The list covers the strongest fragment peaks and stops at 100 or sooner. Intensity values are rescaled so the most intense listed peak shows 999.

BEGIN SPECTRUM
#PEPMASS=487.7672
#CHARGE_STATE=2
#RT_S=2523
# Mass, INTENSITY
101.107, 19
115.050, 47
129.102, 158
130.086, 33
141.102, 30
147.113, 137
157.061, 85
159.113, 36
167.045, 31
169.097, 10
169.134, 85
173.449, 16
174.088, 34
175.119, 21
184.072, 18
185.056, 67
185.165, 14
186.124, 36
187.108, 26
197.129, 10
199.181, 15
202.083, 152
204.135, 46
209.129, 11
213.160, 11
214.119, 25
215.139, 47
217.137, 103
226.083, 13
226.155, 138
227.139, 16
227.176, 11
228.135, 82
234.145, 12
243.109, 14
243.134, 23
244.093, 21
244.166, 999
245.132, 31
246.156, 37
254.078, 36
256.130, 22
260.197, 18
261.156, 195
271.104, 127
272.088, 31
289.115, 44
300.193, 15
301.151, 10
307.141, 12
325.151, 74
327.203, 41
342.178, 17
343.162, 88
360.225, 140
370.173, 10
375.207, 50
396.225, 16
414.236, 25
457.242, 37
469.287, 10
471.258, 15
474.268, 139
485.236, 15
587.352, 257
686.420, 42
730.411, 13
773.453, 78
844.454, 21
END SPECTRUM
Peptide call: SNSVINVGGK
How sure: almost certain, 99%
Competing matches: none
PTMs: none
Calculated mass: 973.5193 Da
Error: +0.6 ppm
Matched intensity: 45%
Backbone bonds with an ion: 8 of 9
Stretches of unproven order: S1-N2
Interpreted peaks: y6 at 587.352, y3 at 261.156, y1-H2O at 129.102, b2 at 202.083, y4 at 360.225, y5 at 474.268, y1 at 147.113, b3-H2O at 271.104, y8 at 773.453, b2-NH3 at 185.056, y2 at 204.135, b3 at 289.115, y7 at 686.420, int VIN at 327.203, y5-NH3 at 457.242, y2-H2O at 186.124, a2 at 174.088, y1-NH3 at 130.086, b3-NH3 at 272.088, y2-NH3 at 187.108, int VGG at 214.119, int NSVI at 414.236, imm K at 101.107, b2-H2O at 184.072, int SVI at 300.193, b4-H2O at 370.173, int NSV at 301.151

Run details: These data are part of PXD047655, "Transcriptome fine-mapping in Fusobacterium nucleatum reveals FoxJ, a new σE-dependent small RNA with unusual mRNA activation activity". Organism: Fusobacterium nucleatum subsp. nucleatum ATCC 23726. Experimental condition: strain: ATCC 23726; material: cells; genome: NZ_CP028109.1. Protein cleavage by trypsin. These are HCD spectra acquired on Orbitrap Fusion.